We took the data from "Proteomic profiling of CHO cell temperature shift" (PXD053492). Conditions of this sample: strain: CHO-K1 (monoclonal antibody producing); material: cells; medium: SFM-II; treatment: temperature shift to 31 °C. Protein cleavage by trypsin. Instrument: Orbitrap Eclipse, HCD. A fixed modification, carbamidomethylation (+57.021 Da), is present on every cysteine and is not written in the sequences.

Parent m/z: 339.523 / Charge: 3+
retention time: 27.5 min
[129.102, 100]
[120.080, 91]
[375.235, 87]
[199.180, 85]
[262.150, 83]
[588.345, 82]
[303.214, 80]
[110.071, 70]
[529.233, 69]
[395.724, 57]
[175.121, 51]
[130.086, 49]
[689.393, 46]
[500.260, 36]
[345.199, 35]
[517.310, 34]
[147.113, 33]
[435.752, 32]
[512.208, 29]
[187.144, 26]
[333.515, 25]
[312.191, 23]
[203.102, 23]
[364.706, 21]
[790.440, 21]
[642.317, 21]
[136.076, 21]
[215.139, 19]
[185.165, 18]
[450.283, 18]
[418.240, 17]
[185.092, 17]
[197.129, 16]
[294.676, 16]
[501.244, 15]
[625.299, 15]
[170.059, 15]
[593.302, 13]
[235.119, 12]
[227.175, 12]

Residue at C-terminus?
R, arginine.

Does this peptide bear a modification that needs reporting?
No, none to report.

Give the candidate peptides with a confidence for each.
QRDELLSR
Probability: 90%

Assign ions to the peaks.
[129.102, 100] [?]
[120.080, 91] [?]
[375.235, 87] [y3]
[199.180, 85] [?]
[262.150, 83] [y2]
[588.345, 82] [?]
[303.214, 80] [?]
[110.071, 70] [?]
[529.233, 69] [b4]
[395.724, 57] [?]
[175.121, 51] [y1]
[130.086, 49] [?]
[689.393, 46] [?]
[500.260, 36] [?]
[345.199, 35] [?]
[517.310, 34] [?]
[147.113, 33] [?]
[435.752, 32] [?]
[512.208, 29] [b4-NH3]
[187.144, 26] [?]
[333.515, 25] [p-H2O^3]
[312.191, 23] [?]
[203.102, 23] [?]
[364.706, 21] [?]
[790.440, 21] [?]
[642.317, 21] [b5]
[136.076, 21] [?]
[215.139, 19] [?]
[185.165, 18] [?]
[450.283, 18] [?]
[418.240, 17] [?]
[185.092, 17] [?]
[197.129, 16] [?]
[294.676, 16] [?]
[501.244, 15] [a4]
[625.299, 15] [b5-NH3]
[170.059, 15] [?]
[593.302, 13] [?]
[235.119, 12] [?]
[227.175, 12] [?]
Looks chimeric with: IITTAVDKR (3+, m/z 339.54): 227.175 is b2, 303.214 is y2, 418.240 is y3, 517.310 is y4, 588.345 is y5, 689.393 is y6, 790.440 is y7